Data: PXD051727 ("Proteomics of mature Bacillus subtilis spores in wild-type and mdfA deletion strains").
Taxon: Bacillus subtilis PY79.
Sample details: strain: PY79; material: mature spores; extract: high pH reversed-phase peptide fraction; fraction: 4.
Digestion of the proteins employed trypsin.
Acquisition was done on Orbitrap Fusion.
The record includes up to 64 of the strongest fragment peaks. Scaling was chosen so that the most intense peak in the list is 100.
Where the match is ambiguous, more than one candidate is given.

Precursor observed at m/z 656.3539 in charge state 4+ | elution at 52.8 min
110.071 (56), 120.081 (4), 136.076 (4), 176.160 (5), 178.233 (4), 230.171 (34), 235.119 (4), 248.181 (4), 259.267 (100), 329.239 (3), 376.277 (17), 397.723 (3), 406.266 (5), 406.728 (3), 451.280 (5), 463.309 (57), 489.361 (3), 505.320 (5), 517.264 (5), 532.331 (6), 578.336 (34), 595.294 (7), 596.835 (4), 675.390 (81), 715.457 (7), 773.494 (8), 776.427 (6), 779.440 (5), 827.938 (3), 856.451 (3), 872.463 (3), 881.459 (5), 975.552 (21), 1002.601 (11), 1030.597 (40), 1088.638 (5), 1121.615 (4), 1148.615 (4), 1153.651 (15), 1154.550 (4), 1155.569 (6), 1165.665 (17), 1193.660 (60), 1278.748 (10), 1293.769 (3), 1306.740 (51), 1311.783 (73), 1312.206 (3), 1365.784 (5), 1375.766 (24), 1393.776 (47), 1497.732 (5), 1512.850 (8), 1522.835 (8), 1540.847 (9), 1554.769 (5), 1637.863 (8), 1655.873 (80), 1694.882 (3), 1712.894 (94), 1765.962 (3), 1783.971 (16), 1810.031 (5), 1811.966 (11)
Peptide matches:
1. [TMT6plex]-GK[TMT6plex]EQEYLSFDGVHPNSK[TMT6plex], probability 90%
Precursor mass error: -7.4 ppm
Explained intensity: 60%
Species: Bacillus subtilis
Neutral mass: 2621.386 Da
Annotated peaks: 110.071: immonium H, 120.081: immonium F, 136.076: immonium Y, 230.171: cleaved tag, 235.119: int. HP, 376.277: y1, 397.723: y5-NH3++, 451.280: b4++, 463.309: y2, 773.494: b3, 1002.601: a5, 1030.597: b5, 1165.665: a6, 1193.660: b6, 1278.748: a7, 1306.740: b7, 1365.784: a8, 1375.766: b8-H2O, 1393.776: b8, 1512.850: a9, 1522.835: b9-H2O, 1540.847: b9, 1637.863: b10-H2O, 1655.873: b10, 1694.882: b11-H2O, 1712.894: b11, 1783.971: a12, 1811.966: b12